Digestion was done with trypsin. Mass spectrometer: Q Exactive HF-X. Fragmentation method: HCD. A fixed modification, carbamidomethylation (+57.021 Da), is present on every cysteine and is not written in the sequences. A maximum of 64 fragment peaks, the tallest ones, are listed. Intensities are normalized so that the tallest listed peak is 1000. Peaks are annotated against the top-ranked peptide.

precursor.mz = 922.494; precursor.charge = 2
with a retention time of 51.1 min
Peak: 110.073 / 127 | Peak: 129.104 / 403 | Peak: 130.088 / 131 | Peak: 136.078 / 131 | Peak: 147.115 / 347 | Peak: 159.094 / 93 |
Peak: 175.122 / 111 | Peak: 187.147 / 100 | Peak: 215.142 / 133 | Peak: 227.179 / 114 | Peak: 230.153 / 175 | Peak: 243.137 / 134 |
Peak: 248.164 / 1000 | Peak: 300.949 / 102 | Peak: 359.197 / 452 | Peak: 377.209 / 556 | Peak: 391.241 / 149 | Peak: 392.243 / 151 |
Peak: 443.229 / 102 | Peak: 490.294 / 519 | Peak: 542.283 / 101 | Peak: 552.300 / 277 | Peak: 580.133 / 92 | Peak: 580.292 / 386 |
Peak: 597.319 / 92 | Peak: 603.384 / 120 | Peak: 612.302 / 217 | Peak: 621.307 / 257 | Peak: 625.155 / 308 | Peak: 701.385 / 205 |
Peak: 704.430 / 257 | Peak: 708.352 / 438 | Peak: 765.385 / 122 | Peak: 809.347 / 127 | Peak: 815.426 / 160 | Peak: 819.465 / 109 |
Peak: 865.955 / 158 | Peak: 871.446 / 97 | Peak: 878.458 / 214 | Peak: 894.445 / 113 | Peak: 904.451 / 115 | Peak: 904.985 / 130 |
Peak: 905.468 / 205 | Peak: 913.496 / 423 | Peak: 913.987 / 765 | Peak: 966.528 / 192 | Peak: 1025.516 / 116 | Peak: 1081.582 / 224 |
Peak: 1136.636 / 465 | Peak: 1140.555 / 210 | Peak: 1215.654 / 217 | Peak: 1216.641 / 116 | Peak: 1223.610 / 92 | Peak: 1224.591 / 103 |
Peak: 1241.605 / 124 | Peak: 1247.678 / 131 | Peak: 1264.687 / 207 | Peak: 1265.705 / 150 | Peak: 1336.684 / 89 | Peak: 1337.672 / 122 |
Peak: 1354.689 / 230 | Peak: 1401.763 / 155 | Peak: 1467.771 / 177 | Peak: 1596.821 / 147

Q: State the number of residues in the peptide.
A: 16 residues in total.

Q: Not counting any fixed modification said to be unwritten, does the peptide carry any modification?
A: No.

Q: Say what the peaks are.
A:
- y2, 248.164
- parent-NH3^2, 913.987
- y3, 377.209
- y4, 490.294
- y10, 1136.636
- y3-H2O, 359.197
- b6, 708.352
- parent-H2O^2, 913.496
- y1-H2O, 129.104
- b5, 580.292
- y1, 147.115
- a5, 552.300
- y6, 704.430
- b11^2, 621.307
- b12, 1354.689
- b11-H2O^2, 612.302
- b8, 878.458
- b10, 1140.555
- y11, 1264.687
- y12^2, 701.385
- y8, 966.528
- b13, 1467.771
- y2-H2O, 230.153
- y14^2, 815.426
- y15^2, 865.955
- y12, 1401.763
- b14, 1596.821
- int(IE), 243.137
- b2, 215.142
- y11-NH3, 1247.678
- y1-NH3, 130.088
- immonium H, 110.073
- b11, 1241.605
- b12-NH3, 1337.672
- y5, 603.384
- int(II), 227.179
- y7, 819.465
- b11-NH3, 1224.591
- b4, 443.229
- a2, 187.147
- b11-H2O, 1223.610
- b12-H2O, 1336.684

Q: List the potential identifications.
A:
1) ITNNHQGLFDTIIETK (firm)

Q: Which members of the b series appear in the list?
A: b2, b4, b5, b6, b8, b10, b11, b12, b13 and b14.